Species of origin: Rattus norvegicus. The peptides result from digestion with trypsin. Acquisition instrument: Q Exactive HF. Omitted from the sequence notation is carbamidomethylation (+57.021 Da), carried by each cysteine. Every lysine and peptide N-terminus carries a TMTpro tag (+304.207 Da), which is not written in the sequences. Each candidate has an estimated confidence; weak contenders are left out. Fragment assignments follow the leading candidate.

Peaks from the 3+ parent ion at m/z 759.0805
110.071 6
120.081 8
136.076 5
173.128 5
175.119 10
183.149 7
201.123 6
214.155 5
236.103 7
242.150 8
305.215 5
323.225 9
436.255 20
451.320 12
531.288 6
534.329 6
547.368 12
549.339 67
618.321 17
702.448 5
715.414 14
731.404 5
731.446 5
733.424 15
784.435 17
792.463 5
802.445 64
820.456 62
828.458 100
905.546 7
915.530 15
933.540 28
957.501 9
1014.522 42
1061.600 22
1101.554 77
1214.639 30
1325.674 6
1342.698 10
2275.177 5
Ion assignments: y(1) = 175.12 | y(5) = 531.29 | y(6) = 618.32 | y(7) = 731.40 | y(8) = 828.46 | y(9) = 957.50 | y(10) = 1014.52 | y(11) = 1101.55 | y(12) = 1214.64 | y(13) = 1342.70 | b(1) = 436.26 | b(2) = 549.34 | b(4) = 733.42 | b(5) = 820.46 | b(6) = 933.54 | b(7) = 1061.60 | y(13)-NH3 = 1325.67 | b(4)-H2O = 715.41 | b(5)-H2O = 802.45 | b(6)-H2O = 915.53 | a(5) = 792.46 | a(6) = 905.55 | SI-CO internal = 173.13 | SI internal = 201.12 | IQ-CO internal = 214.16 | IQ internal = 242.15 | tag ion = 305.22
Match: MLPSSIQISGEPLSGAEVR (prob. 0.99)
Modifications: only the fixed ones
Calculated monoisotopic mass: 2274.2214 Da
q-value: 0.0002
Species: Rattus norvegicus
Observed mass: 2274.220 Da
Order not fixed by the main ion series: P3-S4, G15-V18